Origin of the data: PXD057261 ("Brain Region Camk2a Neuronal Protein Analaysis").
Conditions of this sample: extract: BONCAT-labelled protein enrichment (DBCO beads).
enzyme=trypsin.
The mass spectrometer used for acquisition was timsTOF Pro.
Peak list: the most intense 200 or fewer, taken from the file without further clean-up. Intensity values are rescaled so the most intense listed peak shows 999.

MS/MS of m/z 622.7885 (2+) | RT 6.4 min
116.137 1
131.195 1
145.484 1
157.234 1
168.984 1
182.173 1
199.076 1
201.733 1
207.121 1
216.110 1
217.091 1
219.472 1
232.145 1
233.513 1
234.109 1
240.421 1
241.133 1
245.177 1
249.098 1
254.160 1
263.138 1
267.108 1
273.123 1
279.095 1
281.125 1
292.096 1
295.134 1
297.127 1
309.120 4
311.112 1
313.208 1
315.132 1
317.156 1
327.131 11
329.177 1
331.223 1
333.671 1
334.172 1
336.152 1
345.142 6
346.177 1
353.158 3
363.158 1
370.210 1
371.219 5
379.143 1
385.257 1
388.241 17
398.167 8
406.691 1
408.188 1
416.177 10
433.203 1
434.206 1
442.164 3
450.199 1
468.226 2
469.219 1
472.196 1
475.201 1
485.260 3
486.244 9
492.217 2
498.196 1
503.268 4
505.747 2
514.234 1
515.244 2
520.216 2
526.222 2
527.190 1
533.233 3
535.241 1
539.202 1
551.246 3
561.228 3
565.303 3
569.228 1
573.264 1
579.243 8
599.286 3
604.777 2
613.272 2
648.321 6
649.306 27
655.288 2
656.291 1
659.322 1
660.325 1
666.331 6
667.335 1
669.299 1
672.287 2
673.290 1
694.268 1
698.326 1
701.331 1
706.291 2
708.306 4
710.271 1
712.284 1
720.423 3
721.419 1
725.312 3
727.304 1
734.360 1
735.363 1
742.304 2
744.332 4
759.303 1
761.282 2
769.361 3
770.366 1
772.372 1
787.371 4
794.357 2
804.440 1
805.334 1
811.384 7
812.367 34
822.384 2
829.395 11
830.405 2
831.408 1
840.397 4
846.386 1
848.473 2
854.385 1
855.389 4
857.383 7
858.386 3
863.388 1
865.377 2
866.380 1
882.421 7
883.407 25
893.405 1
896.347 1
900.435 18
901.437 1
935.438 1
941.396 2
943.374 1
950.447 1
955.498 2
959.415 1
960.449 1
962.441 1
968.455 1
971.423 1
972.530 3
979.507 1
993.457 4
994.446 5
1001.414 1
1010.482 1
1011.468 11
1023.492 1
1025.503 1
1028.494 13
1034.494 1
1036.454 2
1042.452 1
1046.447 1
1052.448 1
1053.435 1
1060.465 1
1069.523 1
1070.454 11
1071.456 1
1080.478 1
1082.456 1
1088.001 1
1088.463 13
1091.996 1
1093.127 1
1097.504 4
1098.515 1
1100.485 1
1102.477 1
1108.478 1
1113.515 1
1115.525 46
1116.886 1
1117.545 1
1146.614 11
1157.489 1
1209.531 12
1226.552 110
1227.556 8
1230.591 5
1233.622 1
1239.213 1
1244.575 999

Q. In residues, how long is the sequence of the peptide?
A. It has 10 residues.

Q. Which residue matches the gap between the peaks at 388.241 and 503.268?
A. Peak-to-peak difference 115.027; matches aspartate (D), residue mass 115.027.

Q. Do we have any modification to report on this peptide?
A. No, there is none to report.

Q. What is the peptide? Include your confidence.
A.
1. ESQAYYDGRR (99%)

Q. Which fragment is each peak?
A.
313.208	y(2)-H2O
327.131	b(3)-H2O
331.223	y(2)
333.671	y(5) 2+
345.142	b(3)
371.219	y(3)-NH3
388.241	y(3)
398.167	b(4)-H2O
406.691	y(6)-NH3 2+
416.177	b(4)
485.260	y(4)-H2O
486.244	y(4)-NH3
503.268	y(4)
505.747	y(8)-H2O 2+
551.246	a(5)
561.228	b(5)-H2O
579.243	b(5)
648.321	y(5)-H2O
649.306	y(5)-NH3
666.331	y(5)
667.335	y(5) iso1
742.304	b(6)
811.384	y(6)-H2O
812.367	y(6)-NH3
829.395	y(6)
830.405	y(6) iso1
831.408	y(6) iso2
882.421	y(7)-H2O
883.407	y(7)-NH3
896.347	b(8)-H2O
900.435	y(7)
901.437	y(7) iso1
1010.482	y(8)-H2O
1011.468	y(8)-NH3
1028.494	y(8)
1052.448	b(9)-H2O
1053.435	b(9)-NH3
1070.454	b(9)
1071.456	b(9) iso1
1097.504	y(9)-H2O
1098.515	y(9)-H2O iso1
1115.525	y(9)
1244.575	p

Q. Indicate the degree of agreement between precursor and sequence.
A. We calculate m/z 622.7864, so the error is +3.4 ppm.

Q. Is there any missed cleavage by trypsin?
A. 1, on the C-terminal side of R9.

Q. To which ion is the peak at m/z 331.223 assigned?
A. The ion y(2) gives the peak at m/z 331.223; it corresponds to the last 2 residues (RR), charge 1+.

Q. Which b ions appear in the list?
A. b3, b4, b5, b6 and b9.